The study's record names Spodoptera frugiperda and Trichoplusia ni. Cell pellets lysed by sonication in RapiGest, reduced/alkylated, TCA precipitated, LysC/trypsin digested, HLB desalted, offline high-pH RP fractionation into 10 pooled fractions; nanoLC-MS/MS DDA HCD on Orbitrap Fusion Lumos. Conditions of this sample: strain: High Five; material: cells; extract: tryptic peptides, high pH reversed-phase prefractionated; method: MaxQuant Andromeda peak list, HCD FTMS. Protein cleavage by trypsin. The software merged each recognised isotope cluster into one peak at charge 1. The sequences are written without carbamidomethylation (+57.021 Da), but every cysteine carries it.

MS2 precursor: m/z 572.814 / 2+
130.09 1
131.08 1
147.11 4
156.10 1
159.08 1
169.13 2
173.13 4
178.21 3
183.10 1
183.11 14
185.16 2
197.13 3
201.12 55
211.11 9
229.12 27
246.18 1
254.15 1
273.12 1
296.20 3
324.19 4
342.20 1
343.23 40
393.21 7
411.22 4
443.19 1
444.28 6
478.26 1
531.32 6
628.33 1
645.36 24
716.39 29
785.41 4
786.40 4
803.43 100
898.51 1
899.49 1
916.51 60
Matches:
1. EVISANSTPVK, 99%
Modifications: none
Matched intensity: 93%
Bond coverage: 9 of 10
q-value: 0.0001
Order taken from the database: E1-V2
Matched peaks:
| m/z | ion |
|---|---|
| 147.11 | y1 |
| 246.18 | y2 |
| 343.23 | y3 |
| 444.28 | y4 |
| 531.32 | y5 |
| 645.36 | y6 |
| 716.39 | y7 |
| 803.43 | y8 |
| 916.51 | y9 |
| 229.12 | b2 |
| 342.20 | b3 |
| 130.09 | y1-NH3 |
| 628.33 | y6-NH3 |
| 785.41 | y8-H2O |
| 786.40 | y8-NH3 |
| 393.21 | y8-H2O++ |
| 898.51 | y9-H2O |
| 899.49 | y9-NH3 |
| 211.11 | b2-H2O |
| 324.19 | b3-H2O |
| 411.22 | b4-H2O |
| 201.12 | a2 |
| 131.08 | internal SA-CO |
| 159.08 | internal SA |
| 169.13 | internal PV-CO |
| 197.13 | internal PV |
| 273.12 | internal SAN |